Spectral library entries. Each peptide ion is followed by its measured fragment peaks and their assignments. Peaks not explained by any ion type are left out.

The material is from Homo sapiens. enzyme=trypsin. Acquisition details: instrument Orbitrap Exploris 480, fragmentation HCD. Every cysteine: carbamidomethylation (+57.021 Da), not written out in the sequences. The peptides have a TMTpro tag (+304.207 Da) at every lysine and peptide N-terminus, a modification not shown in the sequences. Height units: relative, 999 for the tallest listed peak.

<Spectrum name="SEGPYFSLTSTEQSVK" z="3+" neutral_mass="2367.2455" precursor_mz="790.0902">
<masses>120.08 136.08 173.13 201.12 215.14 217.10 231.10 235.11 284.16 302.17 305.21 374.24 392.25 451.32 521.29 550.39 560.30 578.31 637.42 675.36 747.47 748.45 765.48 810.43 820.42 838.43 876.51 894.52 957.50 985.50 995.57 1054.52 1072.53 1082.60 1167.60 1185.61 1286.66</masses>
<heights>783 92 75 70 64 84 65 59 73 51 248 54 101 999 179 376 56 668 421 43 53 129 173 177 65 840 54 94 135 287 54 395 309 62 44 87 46</heights>
<ion>"F immonium" "Y immonium" "internal SL-CO" "internal SL" "internal LT" "internal FS-H2O" "internal TE" "internal FS" "internal SLT-H2O" "internal SLT" "intact tag" "y4-H2O^2" "b1" "y1" "b2" "y2" "b3-H2O" "b3" "y3" "b4" "y4-H2O" "y4-NH3" "y4" "a5" "b5-H2O" "b5" "y5-H2O" "y5" "a6" "b6" "y6" "b7-H2O" "b7" "y7" "b8-H2O" "b8" "b9"</ion>
</Spectrum>
Probability correct: 99%

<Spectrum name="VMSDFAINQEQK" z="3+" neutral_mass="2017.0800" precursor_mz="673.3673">
<masses>120.08 228.13 240.10 243.11 258.11 281.68 305.21 372.15 376.29 404.28 409.74 451.32 535.32 561.37 562.35 579.38 622.35 690.41 708.42 737.38 819.45 836.48 856.46 884.45 927.49 950.52 955.49 1068.57</masses>
<heights>773 38 37 110 32 39 181 36 46 278 31 606 142 42 193 257 75 61 184 999 56 41 94 427 65 57 542 50</heights>
<ion>"F immonium" "internal IN" "internal QE-H2O" "internal NQ" "internal QE" "y2-NH3^2" "intact tag" "internal NQE" "a1" "b1" "y4-H2O^2" "y1" "b2" "y2-H2O" "y2-NH3" "y2" "b3" "y3-H2O" "y3" "b4" "y4-NH3" "y4" "a5" "b5" "a6" "y5" "b6" "b7"</ion>
</Spectrum>
Probability correct: 99%